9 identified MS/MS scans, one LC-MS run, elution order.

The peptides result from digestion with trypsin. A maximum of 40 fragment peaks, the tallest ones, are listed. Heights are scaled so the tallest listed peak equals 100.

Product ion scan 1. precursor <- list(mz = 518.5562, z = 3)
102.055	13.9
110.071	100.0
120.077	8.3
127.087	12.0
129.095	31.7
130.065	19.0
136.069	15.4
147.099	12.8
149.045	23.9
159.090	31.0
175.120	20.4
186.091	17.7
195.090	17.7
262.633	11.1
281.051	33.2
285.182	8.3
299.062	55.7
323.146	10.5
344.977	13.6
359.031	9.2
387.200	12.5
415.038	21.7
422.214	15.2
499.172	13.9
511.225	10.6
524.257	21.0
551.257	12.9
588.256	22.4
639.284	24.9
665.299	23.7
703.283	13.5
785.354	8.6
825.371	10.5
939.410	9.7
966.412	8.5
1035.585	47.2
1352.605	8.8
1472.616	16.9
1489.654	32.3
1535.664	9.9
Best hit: HGQVENWDHM[Oxidation]ER [99%]
Ion assignments:
110.07,Imm-H
159.09,Imm-W
639.28,y5-CH4SO
665.30,b6
588.26,y4
524.26,y4-CH4SO
175.12,y1
195.09,b2
422.21,b4
102.06,Imm-E
703.28,y5
551.26,b5
387.20,y3-CH4SO
323.15,b3
939.41,y7-CH4SO
1352.61,y11-CH4SO
966.41,b8

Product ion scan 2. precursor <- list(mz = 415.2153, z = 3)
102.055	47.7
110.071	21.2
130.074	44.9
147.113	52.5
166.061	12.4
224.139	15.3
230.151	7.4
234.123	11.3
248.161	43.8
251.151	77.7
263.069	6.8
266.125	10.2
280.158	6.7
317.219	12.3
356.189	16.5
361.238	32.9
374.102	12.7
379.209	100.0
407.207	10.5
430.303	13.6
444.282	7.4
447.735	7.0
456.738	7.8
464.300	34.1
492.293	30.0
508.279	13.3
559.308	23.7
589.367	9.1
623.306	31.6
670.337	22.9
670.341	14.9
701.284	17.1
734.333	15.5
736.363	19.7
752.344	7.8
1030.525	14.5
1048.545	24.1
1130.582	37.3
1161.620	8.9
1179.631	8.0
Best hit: LHQLEDM[Oxidation]LTK [99%]
Ion assignments:
379.21,b3
251.15,b2
147.11,y1
102.06,Imm-E
248.16,y2
464.30,a4
623.31,y5
492.29,b4
559.31,y5-CH4SO
110.07,Imm-H
736.36,b6
734.33,y6-H2O
508.28,y4
266.13,internal HQ
752.34,y6
444.28,y4-CH4SO
230.15,y2-H2O
263.07,internal DM[Oxidation]

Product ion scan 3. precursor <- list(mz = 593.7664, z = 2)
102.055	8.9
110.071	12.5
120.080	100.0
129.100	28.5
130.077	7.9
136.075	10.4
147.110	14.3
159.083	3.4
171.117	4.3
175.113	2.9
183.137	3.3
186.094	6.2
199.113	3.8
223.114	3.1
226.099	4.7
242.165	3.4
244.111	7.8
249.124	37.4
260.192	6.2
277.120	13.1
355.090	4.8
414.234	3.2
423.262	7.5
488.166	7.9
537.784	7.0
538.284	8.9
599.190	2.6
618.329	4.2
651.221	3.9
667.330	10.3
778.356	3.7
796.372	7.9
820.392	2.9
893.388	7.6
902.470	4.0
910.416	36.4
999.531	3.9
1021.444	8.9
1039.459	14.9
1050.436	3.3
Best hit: FENEEDYLK [99%]
Ion assignments:
120.08,Imm-F
249.12,a2
910.42,y7
1039.46,y8
147.11,y1
277.12,b2
136.08,Imm-Y
667.33,y5
538.28,y4
102.06,Imm-E
1021.44,y8-H2O
796.37,y6
893.39,y7-NH3
423.26,y3
260.19,y2
778.36,y6-H2O

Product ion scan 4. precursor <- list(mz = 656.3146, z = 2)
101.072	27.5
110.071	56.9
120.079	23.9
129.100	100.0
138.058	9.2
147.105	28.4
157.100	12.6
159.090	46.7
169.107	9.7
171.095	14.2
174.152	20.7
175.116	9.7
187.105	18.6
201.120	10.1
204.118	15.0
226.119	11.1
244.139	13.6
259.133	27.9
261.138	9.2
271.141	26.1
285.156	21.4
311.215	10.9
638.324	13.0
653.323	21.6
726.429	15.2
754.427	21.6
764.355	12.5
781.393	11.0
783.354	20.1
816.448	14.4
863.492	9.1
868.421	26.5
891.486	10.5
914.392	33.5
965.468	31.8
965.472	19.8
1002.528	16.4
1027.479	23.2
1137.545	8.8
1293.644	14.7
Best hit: VGQLMEEYTNK [90%]
Ion assignments:
914.39,y7
101.07,Imm-Q
1027.48,y8
285.16,b3
783.35,y6
157.10,b2

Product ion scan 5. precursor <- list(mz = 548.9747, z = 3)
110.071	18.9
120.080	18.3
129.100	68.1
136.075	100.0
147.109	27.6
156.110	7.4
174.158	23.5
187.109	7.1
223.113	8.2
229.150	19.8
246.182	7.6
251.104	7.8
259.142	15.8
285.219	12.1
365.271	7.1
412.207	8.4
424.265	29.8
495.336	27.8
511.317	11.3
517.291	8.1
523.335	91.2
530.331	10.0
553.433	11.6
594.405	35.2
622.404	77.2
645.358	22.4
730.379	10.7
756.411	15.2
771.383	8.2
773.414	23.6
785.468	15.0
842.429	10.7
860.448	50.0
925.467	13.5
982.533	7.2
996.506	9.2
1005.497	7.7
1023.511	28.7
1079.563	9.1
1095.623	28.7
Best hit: RGPLVVYSQDNGLVK [99%]
Ion assignments:
136.08,Imm-Y
523.34,b5
622.40,b6
860.45,y8
594.41,a6
424.27,b4
1023.51,y9
773.41,y7
645.36,y6
785.47,b7
530.33,y5
251.10,internal YS
1005.50,y9-H2O
246.18,y2

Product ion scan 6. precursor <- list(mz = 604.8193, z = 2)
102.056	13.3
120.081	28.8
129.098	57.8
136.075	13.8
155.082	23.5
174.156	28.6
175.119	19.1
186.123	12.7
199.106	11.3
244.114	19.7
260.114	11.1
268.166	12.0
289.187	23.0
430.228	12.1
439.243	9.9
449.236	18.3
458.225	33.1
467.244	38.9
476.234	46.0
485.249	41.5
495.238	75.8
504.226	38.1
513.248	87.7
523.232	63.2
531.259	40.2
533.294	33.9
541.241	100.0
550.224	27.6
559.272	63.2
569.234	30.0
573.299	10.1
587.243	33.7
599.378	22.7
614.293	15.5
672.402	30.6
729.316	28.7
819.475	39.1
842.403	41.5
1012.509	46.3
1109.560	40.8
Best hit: VPGIIDFYER [99%]
Ion assignments:
1012.51,y8
842.40,y6
1109.56,y9
120.08,Imm-F
729.32,y5
175.12,y1
614.29,y4
136.08,Imm-Y
102.06,Imm-E

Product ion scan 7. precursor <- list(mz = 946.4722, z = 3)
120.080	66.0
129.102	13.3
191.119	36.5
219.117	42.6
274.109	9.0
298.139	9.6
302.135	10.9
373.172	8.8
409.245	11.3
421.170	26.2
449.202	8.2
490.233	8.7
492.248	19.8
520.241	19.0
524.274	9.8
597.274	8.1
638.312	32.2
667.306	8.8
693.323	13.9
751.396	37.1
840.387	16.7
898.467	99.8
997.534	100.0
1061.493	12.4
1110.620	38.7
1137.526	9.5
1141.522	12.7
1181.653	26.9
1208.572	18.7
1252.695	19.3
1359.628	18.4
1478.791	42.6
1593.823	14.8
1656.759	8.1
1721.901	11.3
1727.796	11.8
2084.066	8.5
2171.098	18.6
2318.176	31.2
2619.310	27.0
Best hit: FASDVFSTNFKDPEAAIVFINDYVK [99%]
Ion assignments:
997.53,y8
898.47,y7
120.08,Imm-F
1478.79,y13
1110.62,y9
751.40,y6
191.12,a2
638.31,y5
2318.18,y20
2619.31,y23
1181.65,y10
421.17,b4
492.25,a5
1252.70,y11
520.24,b5
2171.10,y19
1359.63,b12
1593.82,y14
129.10,y1-H2O
1727.80,b16
409.25,y3
1721.90,y15
302.14,internal SDV
524.27,y4
298.14,internal PEA
373.17,internal ASDV
667.31,b6
490.23,internal FIND
2084.07,y18
449.20,internal SDVF
1656.76,b15

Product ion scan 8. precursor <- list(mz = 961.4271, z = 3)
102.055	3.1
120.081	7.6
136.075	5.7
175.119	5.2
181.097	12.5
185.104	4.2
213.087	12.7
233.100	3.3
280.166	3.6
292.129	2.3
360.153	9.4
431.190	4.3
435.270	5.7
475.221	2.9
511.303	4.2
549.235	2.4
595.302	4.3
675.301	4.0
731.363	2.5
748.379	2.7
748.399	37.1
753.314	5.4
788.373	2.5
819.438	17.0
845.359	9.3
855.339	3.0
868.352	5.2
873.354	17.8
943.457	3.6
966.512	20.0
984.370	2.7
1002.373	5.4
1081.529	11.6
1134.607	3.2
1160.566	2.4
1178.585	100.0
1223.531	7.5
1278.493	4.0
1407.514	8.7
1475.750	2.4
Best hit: YGSDDFSTEFEEPTVPDFAPTDFLR [90%]
Ion assignments:
1178.59,y10
748.40,y6
966.51,y8
819.44,y7
213.09,internal PD
1081.53,y9
360.15,internal PDF
1407.51,b12
120.08,Imm-F
136.08,Imm-Y
435.27,y3
1002.37,b9
175.12,y1
431.19,internal PDFA
1278.49,b11
102.06,Imm-E
984.37,b9-H2O
731.36,y6-NH3
1475.75,y13
1160.57,y10-H2O

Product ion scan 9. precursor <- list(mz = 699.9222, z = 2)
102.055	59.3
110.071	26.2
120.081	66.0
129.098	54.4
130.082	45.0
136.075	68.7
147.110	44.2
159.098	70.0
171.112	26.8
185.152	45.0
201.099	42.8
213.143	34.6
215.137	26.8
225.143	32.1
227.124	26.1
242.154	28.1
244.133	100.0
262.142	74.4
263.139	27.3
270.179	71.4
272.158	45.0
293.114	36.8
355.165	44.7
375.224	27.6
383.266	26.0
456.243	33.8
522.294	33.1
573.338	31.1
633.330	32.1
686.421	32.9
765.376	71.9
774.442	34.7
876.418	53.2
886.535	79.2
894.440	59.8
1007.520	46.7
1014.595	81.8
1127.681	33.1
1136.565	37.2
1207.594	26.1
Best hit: SALIQSLLGDLIR [90%]
Ion assignments:
1014.60,y9
886.54,y8
272.16,b3
1127.68,y10
686.42,y6
573.34,y5
Another precursor seems to contribute: LGVLVYELAELQDQFIDK, charge 3, m/z 698.38; its peaks: b2 171.11, y2 262.14, y3 375.22, b4 383.27, y4 522.29, y6 765.38, b7 774.44